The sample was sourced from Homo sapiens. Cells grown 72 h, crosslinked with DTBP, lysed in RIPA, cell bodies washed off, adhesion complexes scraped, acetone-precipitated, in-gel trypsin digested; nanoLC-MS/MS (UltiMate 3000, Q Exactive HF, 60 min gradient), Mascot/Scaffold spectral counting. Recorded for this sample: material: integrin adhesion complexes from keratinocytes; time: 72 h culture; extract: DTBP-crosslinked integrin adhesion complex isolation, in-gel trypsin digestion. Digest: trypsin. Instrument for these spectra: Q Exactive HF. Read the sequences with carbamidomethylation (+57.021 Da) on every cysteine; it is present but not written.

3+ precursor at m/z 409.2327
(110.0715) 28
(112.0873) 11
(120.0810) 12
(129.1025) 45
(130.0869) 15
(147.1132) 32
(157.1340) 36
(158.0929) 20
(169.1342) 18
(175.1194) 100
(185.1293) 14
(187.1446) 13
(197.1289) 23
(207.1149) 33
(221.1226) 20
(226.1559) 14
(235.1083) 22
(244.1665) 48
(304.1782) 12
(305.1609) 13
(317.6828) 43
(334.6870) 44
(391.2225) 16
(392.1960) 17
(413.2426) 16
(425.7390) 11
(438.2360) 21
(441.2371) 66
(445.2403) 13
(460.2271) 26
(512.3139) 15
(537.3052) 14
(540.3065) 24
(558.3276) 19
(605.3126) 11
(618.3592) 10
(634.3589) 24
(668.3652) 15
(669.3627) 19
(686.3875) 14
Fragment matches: 147.11 [y1]; 244.17 [y2]; 445.24 [y4]; 558.33 [y5]; 686.39 [y6]; 304.18 [b2]; 441.24 [b3]; 221.12 [b3^2]; 540.31 [b4]; 668.37 [b5]; 334.69 [b5^2]; 129.10 [y1-H2O]; 130.09 [y1-NH3]; 226.16 [y2-H2O]; 669.36 [y6-NH3]; 425.74 [b7-H2O^2]; 413.24 [a3]; 512.31 [a4]; 110.07 [immonium H]; 112.09 [immonium R-NH3]; 120.08 [immonium F]
Likeliest peptide: RFHVQLSNPK, 99%
PTMs: none
Elemental formula: C55H88N18O14
Explained intensity: 51%
Source protein: Integrin beta-4 (ITGB4, P16144)
Observed mass: 1224.676 Da
Order not shown by the fragments: R1-F2, S7-N8